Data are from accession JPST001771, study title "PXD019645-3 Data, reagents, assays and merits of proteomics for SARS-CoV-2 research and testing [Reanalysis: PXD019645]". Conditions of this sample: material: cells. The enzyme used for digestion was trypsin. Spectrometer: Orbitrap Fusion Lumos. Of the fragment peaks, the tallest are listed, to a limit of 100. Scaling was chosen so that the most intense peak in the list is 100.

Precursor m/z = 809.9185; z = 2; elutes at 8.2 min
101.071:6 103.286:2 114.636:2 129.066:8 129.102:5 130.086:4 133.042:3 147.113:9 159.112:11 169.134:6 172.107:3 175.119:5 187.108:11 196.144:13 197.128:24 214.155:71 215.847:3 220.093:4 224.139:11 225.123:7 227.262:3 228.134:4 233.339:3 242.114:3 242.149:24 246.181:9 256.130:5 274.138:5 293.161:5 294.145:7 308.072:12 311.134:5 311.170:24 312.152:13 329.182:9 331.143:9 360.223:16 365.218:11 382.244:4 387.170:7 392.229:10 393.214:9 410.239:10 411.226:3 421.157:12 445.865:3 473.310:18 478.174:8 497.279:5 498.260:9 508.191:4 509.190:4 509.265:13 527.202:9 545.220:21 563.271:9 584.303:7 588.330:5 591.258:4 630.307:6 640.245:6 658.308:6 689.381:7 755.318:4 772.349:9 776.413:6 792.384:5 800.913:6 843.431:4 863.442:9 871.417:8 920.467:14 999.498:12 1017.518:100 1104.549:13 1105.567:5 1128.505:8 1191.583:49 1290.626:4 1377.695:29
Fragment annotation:
a1 101.071
y1-H2O 129.102
y1-NH3 130.086
y1 147.113
int. SV-CO 159.112
int. SV 187.108
a2 214.155
b2-H2O 224.139
b2-NH3 225.123
int. IN 228.134
int. SPG 242.114
b2 242.149
y2 246.181
int. SVS-H2O 256.130
int. SVS 274.138
b3-H2O 311.170
b3-NH3 312.152
b3 329.182
y3 360.223
b4-H2O 410.239
b4-NH3 411.226
y4 473.310
b5-NH3 498.260
y10^2 509.265
int. PGSSTD 545.220
b6-H2O 584.303
y5 588.330
y6 689.381
y7 776.413
precursor-H2O^2 800.913
y8 863.442
y9 920.467
y10-H2O 999.498
y10 1017.518
y11 1104.549
b12-H2O 1128.505
y12 1191.583
y14 1377.695
Shortlist:
1) QISVSSPGSSTDINVK	very high
Modified residues: none; Chemical formula: C67H115N19O27; Calculated monoisotopic mass: 1617.8210 Da; Error: +0.9 ppm; Share of listed intensity explained: 68%; Cleavages seen: 14 of 15; Neutral mass: 1617.822 Da; Order taken from the database: Q1-I2